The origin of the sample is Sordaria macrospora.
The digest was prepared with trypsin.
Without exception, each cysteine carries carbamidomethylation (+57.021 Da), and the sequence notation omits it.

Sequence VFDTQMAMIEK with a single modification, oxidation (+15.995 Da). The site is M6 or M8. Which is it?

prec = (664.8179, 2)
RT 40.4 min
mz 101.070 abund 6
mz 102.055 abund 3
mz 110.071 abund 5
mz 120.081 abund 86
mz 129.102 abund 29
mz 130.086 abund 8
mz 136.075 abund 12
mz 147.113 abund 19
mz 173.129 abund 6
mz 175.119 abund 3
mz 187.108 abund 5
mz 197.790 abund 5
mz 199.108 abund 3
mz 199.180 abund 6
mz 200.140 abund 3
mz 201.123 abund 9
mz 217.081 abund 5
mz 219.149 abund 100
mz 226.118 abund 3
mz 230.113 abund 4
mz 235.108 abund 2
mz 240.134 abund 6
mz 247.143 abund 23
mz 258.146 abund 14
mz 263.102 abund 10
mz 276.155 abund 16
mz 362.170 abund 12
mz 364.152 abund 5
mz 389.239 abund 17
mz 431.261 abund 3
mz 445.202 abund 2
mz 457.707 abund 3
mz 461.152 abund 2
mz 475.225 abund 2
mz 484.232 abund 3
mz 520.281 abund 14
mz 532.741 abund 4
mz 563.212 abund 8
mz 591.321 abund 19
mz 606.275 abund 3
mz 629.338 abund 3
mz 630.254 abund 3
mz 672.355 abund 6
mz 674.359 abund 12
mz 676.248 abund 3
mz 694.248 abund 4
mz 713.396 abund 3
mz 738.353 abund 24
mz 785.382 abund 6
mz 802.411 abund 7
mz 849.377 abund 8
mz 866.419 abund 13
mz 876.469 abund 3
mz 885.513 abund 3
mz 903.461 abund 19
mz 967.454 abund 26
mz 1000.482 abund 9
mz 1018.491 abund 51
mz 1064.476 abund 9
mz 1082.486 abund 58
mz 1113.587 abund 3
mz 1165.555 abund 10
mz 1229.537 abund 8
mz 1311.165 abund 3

When tested against y4 at 520.281 and y5 at 591.321, the placement at M6 holds and the placement at M8 does not. It is on M6, making the peptide VFDTQM(+15.99)AMIEK.

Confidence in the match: almost certain
Peak labels:
imm Q: 101.070
imm E: 102.055
imm F: 120.081
y1-H2O: 129.102
y1-NH3: 130.086
y1: 147.113
int DT: 217.081
a2: 219.149
int TQ: 230.113
int FD-CO: 235.108
b2: 247.143
y2-H2O: 258.146
int FD: 263.102
y2: 276.155
b3: 362.170
int FDT: 364.152
y3: 389.239
b4-H2O: 445.202
y8-H2O++: 475.225
y8++: 484.232
y4: 520.281
y9-H2O++: 532.741
y5: 591.321
y10-H2O++: 606.275
y6: 738.353
y7-CH4SO: 802.411
y7-NH3: 849.377
y7: 866.419
y8-CH4SO: 903.461
y8: 967.454
y9-CH4SO: 1018.491
y9-H2O: 1064.476
y9: 1082.486
y10-CH4SO: 1165.555